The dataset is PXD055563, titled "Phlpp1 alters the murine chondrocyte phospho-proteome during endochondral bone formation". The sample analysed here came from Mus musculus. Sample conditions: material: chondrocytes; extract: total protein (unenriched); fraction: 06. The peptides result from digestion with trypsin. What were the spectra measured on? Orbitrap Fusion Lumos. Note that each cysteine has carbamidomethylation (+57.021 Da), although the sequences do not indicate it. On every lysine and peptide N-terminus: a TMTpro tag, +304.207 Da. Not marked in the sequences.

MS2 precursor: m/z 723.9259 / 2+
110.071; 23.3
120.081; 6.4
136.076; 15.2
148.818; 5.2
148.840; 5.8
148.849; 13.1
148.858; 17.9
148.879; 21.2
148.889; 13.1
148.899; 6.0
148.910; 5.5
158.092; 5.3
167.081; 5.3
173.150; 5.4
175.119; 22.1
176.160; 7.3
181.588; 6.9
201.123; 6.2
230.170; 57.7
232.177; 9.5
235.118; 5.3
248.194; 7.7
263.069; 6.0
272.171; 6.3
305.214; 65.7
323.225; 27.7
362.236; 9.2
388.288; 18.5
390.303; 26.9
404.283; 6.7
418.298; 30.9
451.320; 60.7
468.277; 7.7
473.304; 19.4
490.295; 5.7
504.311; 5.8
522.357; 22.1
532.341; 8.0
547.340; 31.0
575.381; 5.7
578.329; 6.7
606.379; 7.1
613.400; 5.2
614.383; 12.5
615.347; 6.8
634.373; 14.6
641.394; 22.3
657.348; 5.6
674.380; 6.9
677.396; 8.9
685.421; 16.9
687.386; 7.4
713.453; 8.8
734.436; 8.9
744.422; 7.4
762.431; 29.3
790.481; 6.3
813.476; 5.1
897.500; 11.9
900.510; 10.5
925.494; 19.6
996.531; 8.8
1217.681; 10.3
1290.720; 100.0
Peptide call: LESQYAK
Probability: 99%
Theoretical neutral mass: 1445.8375 Da; Mass error: -0.2 ppm; Share of listed intensity explained: 40%; Bond coverage: 6 of 6; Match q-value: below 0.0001; Source protein: Dystonin (Dst, Q91ZU6); Location: 680-686; Organism: Mus musculus; Observed mass: 1445.837 Da; Stretches of unproven order: none
Fragment annotation:
m/z 305.214: whole tag
m/z 451.320: y1+
m/z 547.340: b2+
m/z 418.298: b1+
m/z 762.431: b4+
m/z 390.303: a1+
m/z 522.357: y2+
m/z 925.494: b5+
m/z 685.421: y3+
m/z 136.076: immonium Y
m/z 634.373: b3+
m/z 897.500: a5+
m/z 900.510: y5+
m/z 734.436: a4+
m/z 996.531: b6+
m/z 744.422: b4-H2O+
m/z 606.379: a3+
m/z 813.476: y4+